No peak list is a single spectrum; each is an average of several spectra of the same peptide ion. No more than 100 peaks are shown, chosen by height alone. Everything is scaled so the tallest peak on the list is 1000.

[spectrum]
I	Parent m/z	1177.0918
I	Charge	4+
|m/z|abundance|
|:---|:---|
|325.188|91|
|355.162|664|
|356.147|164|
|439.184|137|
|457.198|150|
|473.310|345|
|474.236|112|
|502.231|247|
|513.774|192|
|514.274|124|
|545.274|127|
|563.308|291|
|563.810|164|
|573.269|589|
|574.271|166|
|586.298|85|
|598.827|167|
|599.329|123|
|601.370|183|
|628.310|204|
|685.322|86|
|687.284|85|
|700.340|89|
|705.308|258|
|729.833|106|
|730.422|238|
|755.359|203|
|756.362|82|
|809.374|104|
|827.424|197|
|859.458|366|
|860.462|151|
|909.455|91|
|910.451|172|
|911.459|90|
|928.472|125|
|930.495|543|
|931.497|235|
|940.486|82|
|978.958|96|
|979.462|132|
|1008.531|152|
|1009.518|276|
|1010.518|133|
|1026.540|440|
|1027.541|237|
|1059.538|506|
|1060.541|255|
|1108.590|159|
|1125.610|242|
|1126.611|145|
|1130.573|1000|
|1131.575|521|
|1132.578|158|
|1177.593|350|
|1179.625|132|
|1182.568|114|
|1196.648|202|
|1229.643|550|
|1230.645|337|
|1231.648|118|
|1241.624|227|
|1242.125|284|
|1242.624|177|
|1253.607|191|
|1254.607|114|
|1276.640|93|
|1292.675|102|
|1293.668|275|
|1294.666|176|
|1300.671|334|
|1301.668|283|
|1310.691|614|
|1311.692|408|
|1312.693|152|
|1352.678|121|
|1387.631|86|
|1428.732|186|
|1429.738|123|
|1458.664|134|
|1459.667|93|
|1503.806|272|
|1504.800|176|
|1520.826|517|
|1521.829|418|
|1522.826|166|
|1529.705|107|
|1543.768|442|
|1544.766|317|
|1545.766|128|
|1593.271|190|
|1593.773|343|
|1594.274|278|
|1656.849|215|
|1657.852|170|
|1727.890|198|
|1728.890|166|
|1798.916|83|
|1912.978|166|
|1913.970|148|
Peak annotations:
y5 473.310
y6 601.370
y8 859.458
y9 930.495
y10 1059.538
y11 1130.573
y12 1229.643
y13 1300.671
y14 1428.732
y15 1543.768
y16 1656.849
y17 1727.890
y18 1798.916
y19 1912.978
y24²⁺ 1241.624
y30²⁺ 1593.271
b5 586.298
b6 700.340
b10 1026.540
b11 1125.610
b12 1196.648
b13 1310.691
b15 1520.826
b9-H2O 909.455
b9-NH3 910.451
b10-H2O 1008.531
b10-NH3 1009.518
b11-NH3 1108.590
b12-NH3 1179.625
b13-H2O 1292.675
b13-NH3 1293.668
b15-NH3 1503.806
int. NPI 325.188
int. PEQ 355.162
int. PEE 356.147
int. PEET 457.198
int. PEQF 502.231
int. PEQFA 573.269
int. PEQFA isotope 574.271
y8 isotope 860.462
b9-NH3 isotope 911.459
y9 isotope 931.497
b10-NH3 isotope 1010.518
b10 isotope 1027.541
y10 isotope 1060.541
b11 isotope 1126.611
y11 isotope 1131.575
y11 2nd isotope 1132.578
y12 isotope 1230.645
y12 2nd isotope 1231.648
y24²⁺ isotope 1242.125
y24²⁺ 2nd isotope 1242.624
b13-NH3 isotope 1294.666
y13 isotope 1301.668
b13 isotope 1311.692
b13 2nd isotope 1312.693
y14 isotope 1429.738
b15-NH3 isotope 1504.800
b15 isotope 1521.829
b15 2nd isotope 1522.826
y15 isotope 1544.766
y15 2nd isotope 1545.766
y30²⁺ isotope 1593.773
y30²⁺ 2nd isotope 1594.274
y16 isotope 1657.852
y17 isotope 1728.890
y19 isotope 1913.970
Proposed peptide: WQTGLNGGLVVANPIPEQFAMPEETINAAIDQAVAEAEEQGVIGK
Confidence in the match: confident
Molecular formula: C207H326N54O69S | Monoisotopic mass: 4704.3381 Da | Explained intensity: 79% | Cleavages seen: 22 of 44

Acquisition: The specimen is from Escherichia coli. Ion dissociation was performed by HCD.